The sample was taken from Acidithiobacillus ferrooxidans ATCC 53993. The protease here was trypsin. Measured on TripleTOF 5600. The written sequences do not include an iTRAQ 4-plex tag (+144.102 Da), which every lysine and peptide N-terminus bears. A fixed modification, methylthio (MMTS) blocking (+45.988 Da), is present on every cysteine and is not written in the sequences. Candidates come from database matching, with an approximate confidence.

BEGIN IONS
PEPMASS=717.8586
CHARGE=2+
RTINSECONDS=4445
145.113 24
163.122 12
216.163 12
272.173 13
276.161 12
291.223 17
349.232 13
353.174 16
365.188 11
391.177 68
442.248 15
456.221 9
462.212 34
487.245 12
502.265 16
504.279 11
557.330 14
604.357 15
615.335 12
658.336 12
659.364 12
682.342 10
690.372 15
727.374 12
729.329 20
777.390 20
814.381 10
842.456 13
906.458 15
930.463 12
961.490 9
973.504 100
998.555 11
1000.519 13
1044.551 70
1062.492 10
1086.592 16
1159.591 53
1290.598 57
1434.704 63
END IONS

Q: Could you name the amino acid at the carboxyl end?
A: It is arginine (R).

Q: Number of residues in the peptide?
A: Number of residues: 12.

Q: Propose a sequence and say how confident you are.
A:
1) MDAPVSSVMTPR [high, 99%]

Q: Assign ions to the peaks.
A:
272.173 → y2
391.177 → b2
462.212 → b3
658.336 → b5
690.372 → y6
777.390 → y7
814.381 → b7-H2O
973.504 → y9
1044.551 → y10
1062.492 → b9
1159.591 → y11

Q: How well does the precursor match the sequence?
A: Since the calculated m/z is 717.8637, the error works out to -7.1 ppm.

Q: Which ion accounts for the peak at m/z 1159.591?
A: Assignment for m/z 1159.591: y11, i.e. the last 11 residues (DAPVSSVMTPR), charge 1+.

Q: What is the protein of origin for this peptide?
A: Inosine-5'-monophosphate dehydrogenase (guaB, A0A2W1K407), residues 143 to 154.